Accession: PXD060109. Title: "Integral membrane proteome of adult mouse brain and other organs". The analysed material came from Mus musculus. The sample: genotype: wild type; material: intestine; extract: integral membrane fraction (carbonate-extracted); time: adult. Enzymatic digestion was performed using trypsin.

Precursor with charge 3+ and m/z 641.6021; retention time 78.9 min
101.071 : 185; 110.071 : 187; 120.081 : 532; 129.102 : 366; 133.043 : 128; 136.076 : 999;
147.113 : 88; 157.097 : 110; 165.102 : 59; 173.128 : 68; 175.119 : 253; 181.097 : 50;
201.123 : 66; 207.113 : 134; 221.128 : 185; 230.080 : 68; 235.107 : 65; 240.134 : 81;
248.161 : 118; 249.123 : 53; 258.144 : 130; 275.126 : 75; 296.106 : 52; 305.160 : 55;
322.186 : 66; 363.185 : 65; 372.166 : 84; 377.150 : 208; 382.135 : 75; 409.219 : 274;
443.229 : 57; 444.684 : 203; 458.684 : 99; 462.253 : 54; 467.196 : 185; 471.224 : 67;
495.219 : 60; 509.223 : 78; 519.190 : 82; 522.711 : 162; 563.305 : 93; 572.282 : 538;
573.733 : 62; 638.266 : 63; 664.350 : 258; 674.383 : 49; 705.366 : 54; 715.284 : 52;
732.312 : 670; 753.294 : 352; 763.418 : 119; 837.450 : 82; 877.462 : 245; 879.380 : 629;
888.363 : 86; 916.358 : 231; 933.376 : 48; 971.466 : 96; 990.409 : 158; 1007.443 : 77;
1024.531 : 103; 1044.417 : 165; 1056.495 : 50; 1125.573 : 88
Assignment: YAHHEDYQFC(+57.02)YSFR
Confidence: 99%
Competing matches: -
Modifications: carbamidomethylation on C10; Chemical formula: C88H111N23O25S; Calculated monoisotopic mass: 1921.7842 Da; Precursor error: +0.1 ppm; Share of listed intensity explained: 66%; Bond coverage: 12 of 13; Protein's organism: Mus musculus; Residues whose order the peaks leave open: Y1-A2
Annotation:
y(1)	175.119
y(2)	322.186
y(3)	409.219
y(4)	572.282
y(5)	732.312
y(6)	879.380
y(7)	1007.443
b(2)	235.107
b(3)	372.166
b(4)	509.223
b(5)	638.266
b(6)	753.294
b(6)^2+	377.150
b(7)	916.358
b(7)^2+	458.684
b(8)	1044.417
b(8)^2+	522.711
y(2)-NH3	305.160
y(5)-NH3	715.284
y(7)-NH3	990.409
y(7)-H2O^2+	495.219
a(2)	207.113
a(7)	888.363
int(HH)	275.126
int(HED)	382.135
int(HHED)	519.190
immonium Q	101.071
immonium H	110.071
immonium F	120.081
immonium C(cam)	133.043
immonium Y	136.076